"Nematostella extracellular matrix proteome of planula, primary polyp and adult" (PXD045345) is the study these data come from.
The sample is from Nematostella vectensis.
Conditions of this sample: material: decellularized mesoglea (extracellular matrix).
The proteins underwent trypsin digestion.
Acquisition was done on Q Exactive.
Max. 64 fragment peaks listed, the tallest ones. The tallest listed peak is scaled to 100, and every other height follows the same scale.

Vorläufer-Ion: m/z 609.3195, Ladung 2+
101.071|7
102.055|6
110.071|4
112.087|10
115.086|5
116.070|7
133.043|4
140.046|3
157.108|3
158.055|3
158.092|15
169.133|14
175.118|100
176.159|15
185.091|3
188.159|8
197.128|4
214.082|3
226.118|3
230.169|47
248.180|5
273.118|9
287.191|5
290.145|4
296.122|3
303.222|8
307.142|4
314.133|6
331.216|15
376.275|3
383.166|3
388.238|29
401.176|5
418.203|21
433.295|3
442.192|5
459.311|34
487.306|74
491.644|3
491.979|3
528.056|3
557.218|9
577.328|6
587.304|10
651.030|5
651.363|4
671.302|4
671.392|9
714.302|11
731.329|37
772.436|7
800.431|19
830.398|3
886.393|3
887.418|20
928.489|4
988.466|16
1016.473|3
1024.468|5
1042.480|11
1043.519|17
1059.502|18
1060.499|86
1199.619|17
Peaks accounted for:
- 175.118: y1
- 290.145: y2
- 418.203: y3
- 731.329: y6
- 830.398: y7
- 887.418: y8
- 331.216: b1
- 388.238: b2
- 487.306: b3
- 671.392: b5
- 800.431: b6
- 928.489: b7
- 1043.519: b8
- 157.108: y1-H2O
- 158.092: y1-NH3
- 273.118: y2-NH3
- 401.176: y3-NH3
- 714.302: y6-NH3
- 303.222: a1
- 459.311: a3
- 772.436: a6
- 169.133: int(VP-CO)
- 185.091: int(PS)
- 197.128: int(VP)
- 296.122: int(PSE-H2O)
- 314.133: int(PSE)
- 442.192: int(PSEQ)
- 557.218: int(PSEQD)
- 101.071: Imm-Q
- 102.055: Imm-E
- 112.087: Imm-R-NH3
- 230.169: intact tag
What it could be: {"[+229.1629]-TGVPSEQDR": "99%"}
Error: -0.5 ppm | Bonds covered: 7 of 8 | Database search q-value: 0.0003 | From protein: Uncharacterized protein (NEMVEDRAFT_v1g237598, A7SYK6)